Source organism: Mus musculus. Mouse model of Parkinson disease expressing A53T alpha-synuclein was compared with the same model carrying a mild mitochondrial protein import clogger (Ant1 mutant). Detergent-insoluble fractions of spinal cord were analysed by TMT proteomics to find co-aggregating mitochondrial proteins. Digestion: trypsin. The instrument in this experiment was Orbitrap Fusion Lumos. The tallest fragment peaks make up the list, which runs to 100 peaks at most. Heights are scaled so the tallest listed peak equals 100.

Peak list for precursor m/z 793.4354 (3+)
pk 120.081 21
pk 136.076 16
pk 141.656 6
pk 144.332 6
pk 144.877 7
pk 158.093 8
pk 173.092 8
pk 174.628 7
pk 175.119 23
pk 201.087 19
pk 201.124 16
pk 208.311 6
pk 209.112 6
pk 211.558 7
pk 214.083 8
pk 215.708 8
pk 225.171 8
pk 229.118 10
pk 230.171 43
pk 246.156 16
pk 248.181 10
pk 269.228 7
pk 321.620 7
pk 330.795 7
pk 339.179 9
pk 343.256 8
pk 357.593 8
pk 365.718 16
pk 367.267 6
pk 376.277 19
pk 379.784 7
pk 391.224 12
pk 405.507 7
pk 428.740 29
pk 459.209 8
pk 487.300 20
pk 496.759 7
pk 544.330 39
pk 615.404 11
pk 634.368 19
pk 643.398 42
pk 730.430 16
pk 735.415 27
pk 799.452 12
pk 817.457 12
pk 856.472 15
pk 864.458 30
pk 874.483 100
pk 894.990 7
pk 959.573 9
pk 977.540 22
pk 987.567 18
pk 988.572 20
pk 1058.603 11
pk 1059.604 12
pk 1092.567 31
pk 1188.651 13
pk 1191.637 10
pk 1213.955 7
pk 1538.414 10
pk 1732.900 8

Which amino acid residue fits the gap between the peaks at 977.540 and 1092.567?
Subtraction gives 115.027, which matches the residue mass of aspartate (D) (115.027).

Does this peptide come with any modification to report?
Yes, modified as follows: a TMT 6/10/11-plex tag on the N-terminus.

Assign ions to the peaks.
y1 = 175.119, y2 = 246.156, y4 = 487.300, y5 = 634.368, y6 = 735.415, y7 = 864.458, y8 = 977.540, y9 = 1092.567, y10 = 1191.637, b1 = 343.256, b3 = 544.330, b4 = 643.398, b5 = 730.430, b6 = 817.457, b7 = 874.483, b8 = 987.567, b9 = 1058.603, y1-NH3 = 158.093, b6-H2O = 799.452, b7-H2O = 856.472, a4 = 615.404, a8 = 959.573, int AE-CO = 173.092, int AE = 201.087, int EV-CO = 201.124, int EV = 229.118, int DLET = 459.209, imm F = 120.081, tag ion = 230.171, b8 iso1 = 988.572, b9 iso1 = 1059.604

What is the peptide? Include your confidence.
{"(+229.16)-INSVSSGLAEVDLETFLQAR": "99%"}

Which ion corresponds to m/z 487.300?
The annotation at m/z 487.300 is y4, which stands for the last 4 residues (LQAR), charge 1+.